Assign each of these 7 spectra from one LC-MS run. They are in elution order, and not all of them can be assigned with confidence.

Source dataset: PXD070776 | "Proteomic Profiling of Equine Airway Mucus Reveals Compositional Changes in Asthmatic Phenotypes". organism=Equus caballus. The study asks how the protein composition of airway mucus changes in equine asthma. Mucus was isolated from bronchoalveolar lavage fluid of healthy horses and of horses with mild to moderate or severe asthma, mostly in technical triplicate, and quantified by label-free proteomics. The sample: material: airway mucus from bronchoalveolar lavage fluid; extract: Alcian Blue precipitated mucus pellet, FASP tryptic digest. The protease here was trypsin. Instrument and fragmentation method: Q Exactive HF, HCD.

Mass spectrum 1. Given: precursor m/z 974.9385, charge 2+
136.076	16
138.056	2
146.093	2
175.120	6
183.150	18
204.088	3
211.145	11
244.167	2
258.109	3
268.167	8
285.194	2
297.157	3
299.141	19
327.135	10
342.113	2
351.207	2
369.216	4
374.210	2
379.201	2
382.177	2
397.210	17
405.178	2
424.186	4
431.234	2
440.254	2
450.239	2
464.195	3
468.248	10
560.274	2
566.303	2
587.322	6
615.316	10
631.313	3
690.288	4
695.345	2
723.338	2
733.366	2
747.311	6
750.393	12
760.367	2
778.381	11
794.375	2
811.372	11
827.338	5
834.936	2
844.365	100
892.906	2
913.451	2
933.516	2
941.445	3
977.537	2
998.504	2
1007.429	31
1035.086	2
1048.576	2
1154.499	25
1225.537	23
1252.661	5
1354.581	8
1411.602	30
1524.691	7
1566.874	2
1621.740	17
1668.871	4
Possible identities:
* YYPLGEAFYPGPEC[Carbamidomethyl]ER isolated at M+1 (firm, 99%)
Calculated mass: 1946.8509 Da; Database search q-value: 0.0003
Ion assignments:
136.076	16	imm(Y)
138.056	2	?
146.093	2	?
175.120	6	y1+
183.150	18	internal PL-CO
204.088	3	?
211.145	11	internal PL
244.167	2	?
258.109	3	internal GEA
268.167	8	internal PLG
285.194	2	?
297.157	3	?
299.141	19	a2+
327.135	10	b2+
342.113	2	?
351.207	2	?
369.216	4	?
374.210	2	internal YPL
379.201	2	?
382.177	2	internal AFY
397.210	17	internal PLGE
405.178	2	internal GEAF
424.186	4	b3+
431.234	2	internal YPLG
440.254	2	?
450.239	2	?
464.195	3	y3+
468.248	10	internal PLGEA
560.274	2	?
566.303	2	?
587.322	6	?
615.316	10	internal PLGEAF
631.313	3	?
690.288	4	y5+
695.345	2	a6+
723.338	2	b6+
733.366	2	?
747.311	6	y6+
750.393	12	?
760.367	2	?
778.381	11	?
794.375	2	b7+
811.372	11	y14++
827.338	5	y7-NH3+
834.936	2	?
844.365	100	y7+
892.906	2	y15++
913.451	2	a8+
933.516	2	?
941.445	3	b8+
977.537	2	?
998.504	2	?
1007.429	31	y8+
1035.086	2	?
1048.576	2	?
1154.499	25	y9+
1225.537	23	y10+
1252.661	5	?
1354.581	8	y11+
1411.602	30	y12+
1524.691	7	y13+
1566.874	2	?
1621.740	17	y14+
1668.871	4	?

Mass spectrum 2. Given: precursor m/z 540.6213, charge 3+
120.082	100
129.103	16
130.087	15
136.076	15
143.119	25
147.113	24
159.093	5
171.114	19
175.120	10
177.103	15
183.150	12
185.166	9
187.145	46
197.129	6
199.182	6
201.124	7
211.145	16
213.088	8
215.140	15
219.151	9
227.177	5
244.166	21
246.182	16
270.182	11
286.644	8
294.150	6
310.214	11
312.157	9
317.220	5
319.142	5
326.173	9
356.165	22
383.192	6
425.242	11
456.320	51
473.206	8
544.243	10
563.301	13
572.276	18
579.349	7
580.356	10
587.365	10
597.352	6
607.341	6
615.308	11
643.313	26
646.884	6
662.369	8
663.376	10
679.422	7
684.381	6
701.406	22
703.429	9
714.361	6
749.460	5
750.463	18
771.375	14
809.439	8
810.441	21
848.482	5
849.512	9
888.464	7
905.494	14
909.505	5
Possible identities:
* VPLDM[Oxidation]AAGFNMPLVK isolated at M+1 (firm, 98%)
Calculated mass: 1617.8259 Da; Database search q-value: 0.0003
Ion assignments:
120.082	100	imm(F)
129.103	16	y1-H2O+
130.087	15	y1-NH3+
136.076	15	?
143.119	25	?
147.113	24	y1+
159.093	5	?
171.114	19	?
175.120	10	?
177.103	15	?
183.150	12	internal PL-CO
185.166	9	?
187.145	46	?
197.129	6	b2+
199.182	6	?
201.124	7	?
211.145	16	internal PL
213.088	8	?
215.140	15	?
219.151	9	?
227.177	5	?
244.166	21	?
246.182	16	y2+
270.182	11	?
286.644	8	?
294.150	6	?
310.214	11	b3+
312.157	9	?
317.220	5	?
319.142	5	internal GFN
326.173	9	internal PLD
356.165	22	?
383.192	6	?
425.242	11	b4+
456.320	51	y4+
473.206	8	internal PLDM[Oxidation]
544.243	10	internal PLDM[Oxidation]A
563.301	13	?
572.276	18	b5+
579.349	7	?
580.356	10	?
587.365	10	y5+
597.352	6	?
607.341	6	?
615.308	11	?
643.313	26	b6+
646.884	6	?
662.369	8	?
663.376	10	?
679.422	7	?
684.381	6	y6-NH3+
701.406	22	y6+
703.429	9	?
714.361	6	b7+
749.460	5	?
750.463	18	?
771.375	14	b8+
809.439	8	?
810.441	21	?
848.482	5	y7+
849.512	9	?
888.464	7	y8-NH3+
905.494	14	y8+
909.505	5	?

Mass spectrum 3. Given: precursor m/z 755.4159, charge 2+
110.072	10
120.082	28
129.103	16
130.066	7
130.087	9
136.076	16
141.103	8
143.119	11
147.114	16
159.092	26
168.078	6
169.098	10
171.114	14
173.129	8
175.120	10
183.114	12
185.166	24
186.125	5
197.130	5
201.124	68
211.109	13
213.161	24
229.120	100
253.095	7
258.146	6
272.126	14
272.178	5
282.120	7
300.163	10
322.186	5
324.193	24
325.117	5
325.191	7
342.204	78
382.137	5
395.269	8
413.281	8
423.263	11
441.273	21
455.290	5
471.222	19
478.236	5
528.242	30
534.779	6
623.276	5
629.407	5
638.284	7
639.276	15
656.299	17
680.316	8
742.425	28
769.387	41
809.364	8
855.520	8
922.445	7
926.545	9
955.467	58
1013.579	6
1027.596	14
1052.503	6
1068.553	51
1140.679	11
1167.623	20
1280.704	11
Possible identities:
* LDLVIHWVTQER isolated at M+1 (tentative, 50%)
Ion assignments:
110.072	10	imm(H)
120.082	28	?
129.103	16	?
130.066	7	?
130.087	9	?
136.076	16	?
141.103	8	?
143.119	11	?
147.114	16	?
159.092	26	imm(W)
168.078	6	?
169.098	10	?
171.114	14	?
173.129	8	?
175.120	10	y1+
183.114	12	?
185.166	24	internal LV-CO
186.125	5	?
197.130	5	?
201.124	68	a2+
211.109	13	b2-H2O+
213.161	24	internal LV
229.120	100	b2+
253.095	7	?
258.146	6	?
272.126	14	?
272.178	5	?
282.120	7	?
300.163	10	?
322.186	5	?
324.193	24	b3-H2O+
325.117	5	?
325.191	7	?
342.204	78	b3+
382.137	5	?
395.269	8	?
413.281	8	?
423.263	11	b4-H2O+
441.273	21	b4+
455.290	5	?
471.222	19	?
478.236	5	y7++
528.242	30	?
534.779	6	y8++
623.276	5	?
629.407	5	?
638.284	7	?
639.276	15	?
656.299	17	?
680.316	8	?
742.425	28	?
769.387	41	?
809.364	8	?
855.520	8	?
922.445	7	?
926.545	9	?
955.467	58	y7+
1013.579	6	?
1027.596	14	?
1052.503	6	?
1068.553	51	y8+
1140.679	11	?
1167.623	20	y9+
1280.704	11	y10+

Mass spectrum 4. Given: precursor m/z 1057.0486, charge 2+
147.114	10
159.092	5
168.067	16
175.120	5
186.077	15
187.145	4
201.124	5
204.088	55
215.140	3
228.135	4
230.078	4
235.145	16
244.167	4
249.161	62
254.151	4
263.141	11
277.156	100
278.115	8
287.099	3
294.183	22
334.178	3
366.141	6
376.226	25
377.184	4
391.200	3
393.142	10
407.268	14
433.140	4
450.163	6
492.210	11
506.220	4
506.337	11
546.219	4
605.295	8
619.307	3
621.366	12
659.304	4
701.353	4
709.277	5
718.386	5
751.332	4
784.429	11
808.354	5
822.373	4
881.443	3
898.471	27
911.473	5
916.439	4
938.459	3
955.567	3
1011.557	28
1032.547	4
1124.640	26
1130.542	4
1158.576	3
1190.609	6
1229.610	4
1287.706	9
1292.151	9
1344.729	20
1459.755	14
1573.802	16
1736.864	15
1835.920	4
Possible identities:
* LYVYNDGYLLNYDVIFK isolated at M+1 (firm, 99%)
Calculated mass: 2111.0615 Da; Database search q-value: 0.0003
Ion assignments:
147.114	10	y1+
159.092	5	?
168.067	16	?
175.120	5	?
186.077	15	?
187.145	4	?
201.124	5	?
204.088	55	?
215.140	3	?
228.135	4	internal LN
230.078	4	internal ND
235.145	16	internal YV-CO
244.167	4	?
249.161	62	a2+
254.151	4	?
263.141	11	internal YV
277.156	100	b2+
278.115	8	internal YN
287.099	3	internal NDG
294.183	22	y2+
334.178	3	internal GYL
366.141	6	?
376.226	25	b3+
377.184	4	internal VYN
391.200	3	internal LNY
393.142	10	internal YND
407.268	14	y3+
433.140	4	?
450.163	6	internal YNDG
492.210	11	internal VYND
506.220	4	?
506.337	11	y4+
546.219	4	?
605.295	8	?
619.307	3	?
621.366	12	y5+
659.304	4	?
701.353	4	?
709.277	5	?
718.386	5	?
751.332	4	b6-NH3+
784.429	11	y6+
808.354	5	b7-NH3+
822.373	4	?
881.443	3	y7-NH3+
898.471	27	y7+
911.473	5	?
916.439	4	?
938.459	3	?
955.567	3	?
1011.557	28	y8+
1032.547	4	?
1124.640	26	y9+
1130.542	4	?
1158.576	3	?
1190.609	6	?
1229.610	4	?
1287.706	9	y10+
1292.151	9	?
1344.729	20	y11+
1459.755	14	y12+
1573.802	16	y13+
1736.864	15	y14+
1835.920	4	y15+

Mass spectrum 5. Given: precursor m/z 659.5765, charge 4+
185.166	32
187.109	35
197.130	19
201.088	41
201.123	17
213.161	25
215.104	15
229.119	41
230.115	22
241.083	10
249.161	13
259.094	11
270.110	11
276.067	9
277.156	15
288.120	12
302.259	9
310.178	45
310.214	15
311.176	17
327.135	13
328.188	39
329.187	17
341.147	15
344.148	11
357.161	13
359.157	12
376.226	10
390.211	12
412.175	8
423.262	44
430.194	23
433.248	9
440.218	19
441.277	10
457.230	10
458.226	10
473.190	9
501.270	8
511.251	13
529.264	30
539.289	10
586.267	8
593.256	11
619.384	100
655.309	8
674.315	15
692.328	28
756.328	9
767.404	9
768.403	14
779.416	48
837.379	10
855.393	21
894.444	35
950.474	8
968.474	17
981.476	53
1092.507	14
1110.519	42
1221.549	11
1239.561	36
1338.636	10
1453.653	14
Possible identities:
* AESAAVYYLVLDVEESDC[Carbamidomethyl]PVLYK isolated at M+2 (firm, 99%)
Calculated mass: 2632.2618 Da; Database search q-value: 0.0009
Ion assignments:
185.166	32	internal LV-CO
187.109	35	internal DV-CO
197.130	19	internal PV
201.088	41	b2+
201.123	17	internal LD-CO
213.161	25	internal LV
215.104	15	internal DV
229.119	41	internal LD
230.115	22	internal SAA
241.083	10	internal EE-H2O
249.161	13	internal YL-CO
259.094	11	internal EE
270.110	11	b3-H2O+
276.067	9	internal DC[Carbamidomethyl]
277.156	15	internal YL
288.120	12	b3+
302.259	9	?
310.178	45	y2+
310.214	15	internal PVL
311.176	17	?
327.135	13	internal YY
328.188	39	internal VLD
329.187	17	?
341.147	15	b4-H2O+
344.148	11	internal DVE
357.161	13	internal C[Carbamidomethyl]PV
359.157	12	b4+
376.226	10	internal YLV
390.211	12	y6++
412.175	8	?
423.262	44	y3+
430.194	23	b5+
433.248	9	?
440.218	19	internal YYL
441.277	10	?
457.230	10	internal LDVE
458.226	10	?
473.190	9	internal DVEE
501.270	8	a6+
511.251	13	b6-H2O+
529.264	30	b6+
539.289	10	internal VYYL
586.267	8	?
593.256	11	?
619.384	100	y5+
655.309	8	?
674.315	15	b7-H2O+
692.328	28	b7+
756.328	9	?
767.404	9	?
768.403	14	?
779.416	48	y6+
837.379	10	b8-H2O+
855.393	21	b8+
894.444	35	y7+
950.474	8	b9-H2O+
968.474	17	b9+
981.476	53	y8+
1092.507	14	y9-H2O+
1110.519	42	y9+
1221.549	11	y10-H2O+
1239.561	36	y10+
1338.636	10	y11+
1453.653	14	y12+

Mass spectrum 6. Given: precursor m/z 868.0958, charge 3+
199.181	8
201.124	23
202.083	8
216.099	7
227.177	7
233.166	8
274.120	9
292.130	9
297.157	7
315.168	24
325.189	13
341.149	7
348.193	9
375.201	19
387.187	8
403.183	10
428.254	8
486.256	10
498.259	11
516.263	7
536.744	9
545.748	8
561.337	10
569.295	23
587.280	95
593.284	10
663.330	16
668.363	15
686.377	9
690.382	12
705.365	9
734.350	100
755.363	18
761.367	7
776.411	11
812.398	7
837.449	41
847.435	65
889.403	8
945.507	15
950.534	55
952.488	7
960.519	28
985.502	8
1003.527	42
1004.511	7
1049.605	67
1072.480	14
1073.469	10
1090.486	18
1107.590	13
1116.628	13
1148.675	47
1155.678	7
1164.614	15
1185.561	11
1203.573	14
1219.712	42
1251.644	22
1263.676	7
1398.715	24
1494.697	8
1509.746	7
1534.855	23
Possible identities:
* NSLLGM[Oxidation]EGANSIFSGFLLFPDREA isolated at M+1 (firm, 99%)
Calculated mass: 2600.2581 Da; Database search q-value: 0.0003
Ion assignments:
199.181	8	internal LL-CO
201.124	23	internal SL
202.083	8	b2+
216.099	7	?
227.177	7	internal LL
233.166	8	?
274.120	9	internal FSG-H2O
292.130	9	internal FSG
297.157	7	b3-H2O+
315.168	24	b3+
325.189	13	?
341.149	7	?
348.193	9	internal SIF
375.201	19	y3+
387.187	8	?
403.183	10	?
428.254	8	b4+
486.256	10	?
498.259	11	?
516.263	7	internal FPDR
536.744	9	?
545.748	8	?
561.337	10	?
569.295	23	?
587.280	95	y5+
593.284	10	?
663.330	16	?
668.363	15	?
686.377	9	?
690.382	12	?
705.365	9	?
734.350	100	y6+
755.363	18	?
761.367	7	?
776.411	11	?
812.398	7	?
837.449	41	?
847.435	65	y7+
889.403	8	?
945.507	15	?
950.534	55	?
952.488	7	?
960.519	28	y8+
985.502	8	?
1003.527	42	?
1004.511	7	?
1049.605	67	?
1072.480	14	b11-H2O+
1073.469	10	b11-NH3+
1090.486	18	b11+
1107.590	13	y9+
1116.628	13	?
1148.675	47	?
1155.678	7	?
1164.614	15	y10+
1185.561	11	b12-H2O+
1203.573	14	b12+
1219.712	42	?
1251.644	22	y11+
1263.676	7	?
1398.715	24	y12+
1494.697	8	b15+
1509.746	7	?
1534.855	23	?

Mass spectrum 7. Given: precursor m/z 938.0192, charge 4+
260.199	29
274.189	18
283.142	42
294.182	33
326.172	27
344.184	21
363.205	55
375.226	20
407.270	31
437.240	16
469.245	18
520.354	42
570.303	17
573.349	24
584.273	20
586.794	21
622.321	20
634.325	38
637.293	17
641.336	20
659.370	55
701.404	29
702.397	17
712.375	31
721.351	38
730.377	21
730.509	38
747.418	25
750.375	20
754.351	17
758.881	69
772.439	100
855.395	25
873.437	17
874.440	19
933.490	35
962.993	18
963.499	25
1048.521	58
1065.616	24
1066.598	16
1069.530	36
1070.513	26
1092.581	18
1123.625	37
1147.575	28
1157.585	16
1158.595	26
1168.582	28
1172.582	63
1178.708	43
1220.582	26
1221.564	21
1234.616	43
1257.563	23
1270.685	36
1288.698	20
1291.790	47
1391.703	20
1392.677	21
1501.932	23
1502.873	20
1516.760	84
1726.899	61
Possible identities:
* ETIIMAAPPPAPIQAPPVILPLPGQSVDWLC[Carbamidomethyl]VDIK isolated at M+2 (good, 90%)
Calculated mass: 3746.0191 Da; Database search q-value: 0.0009
Ion assignments:
260.199	29	y2+
274.189	18	?
283.142	42	internal PGQ
294.182	33	internal PPV
326.172	27	b3-H2O+
344.184	21	b3+
363.205	55	internal APPP
375.226	20	y3+
407.270	31	internal PPVI
437.240	16	?
469.245	18	internal PGQSV
520.354	42	internal PPVIL
570.303	17	b5-H2O+
573.349	24	?
584.273	20	internal PGQSVD
586.794	21	?
622.321	20	?
634.325	38	y5+
637.293	17	?
641.336	20	b6-H2O+
659.370	55	?
701.404	29	?
702.397	17	?
712.375	31	b7-H2O+
721.351	38	?
730.377	21	b7+
730.509	38	?
747.418	25	y6+
750.375	20	y13-NH3++
754.351	17	?
758.881	69	y13++
772.439	100	?
855.395	25	?
873.437	17	?
874.440	19	?
933.490	35	y7+
962.993	18	?
963.499	25	?
1048.521	58	y8+
1065.616	24	?
1066.598	16	y19-NH3++
1069.530	36	?
1070.513	26	?
1092.581	18	b11+
1123.625	37	y20++
1147.575	28	y9+
1157.585	16	?
1158.595	26	?
1168.582	28	?
1172.582	63	?
1178.708	43	?
1220.582	26	?
1221.564	21	?
1234.616	43	y10+
1257.563	23	?
1270.685	36	?
1288.698	20	?
1291.790	47	?
1391.703	20	?
1392.677	21	?
1501.932	23	?
1502.873	20	?
1516.760	84	y13+
1726.899	61	y15+